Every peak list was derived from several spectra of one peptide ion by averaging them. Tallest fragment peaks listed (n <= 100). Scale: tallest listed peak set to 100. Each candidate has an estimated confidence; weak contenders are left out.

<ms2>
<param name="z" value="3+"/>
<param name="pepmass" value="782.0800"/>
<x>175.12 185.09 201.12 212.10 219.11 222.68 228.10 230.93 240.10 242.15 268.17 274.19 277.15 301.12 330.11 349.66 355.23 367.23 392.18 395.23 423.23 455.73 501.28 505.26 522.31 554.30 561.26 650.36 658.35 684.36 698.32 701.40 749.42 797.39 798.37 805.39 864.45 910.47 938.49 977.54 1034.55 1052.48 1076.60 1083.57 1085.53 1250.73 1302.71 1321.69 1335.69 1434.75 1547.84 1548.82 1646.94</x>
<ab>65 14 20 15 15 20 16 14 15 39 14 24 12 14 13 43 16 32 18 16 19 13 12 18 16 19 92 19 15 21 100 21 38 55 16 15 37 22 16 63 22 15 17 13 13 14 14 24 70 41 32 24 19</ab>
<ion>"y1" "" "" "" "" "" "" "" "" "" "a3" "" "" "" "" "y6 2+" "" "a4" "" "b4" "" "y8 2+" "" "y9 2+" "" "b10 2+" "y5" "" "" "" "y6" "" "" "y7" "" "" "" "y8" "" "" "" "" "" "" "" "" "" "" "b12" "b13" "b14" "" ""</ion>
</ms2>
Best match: Q(-17.03)AIVEQERLGLDVLVHGEAER
ID confidence: strong
Other possibilities: nothing close
Formula: C101H166N30O34; Calculated mass: 2343.2183 Da; Backbone bonds with an ion: 8 of 20; Protein match: 5-methyltetrahydropteroyltriglutamate--homocysteine methyltransferase (metE, P25665); Position in protein: 467-487; Species: Escherichia coli

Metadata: The sample material stems from Escherichia coli. Peptides were fragmented with HCD.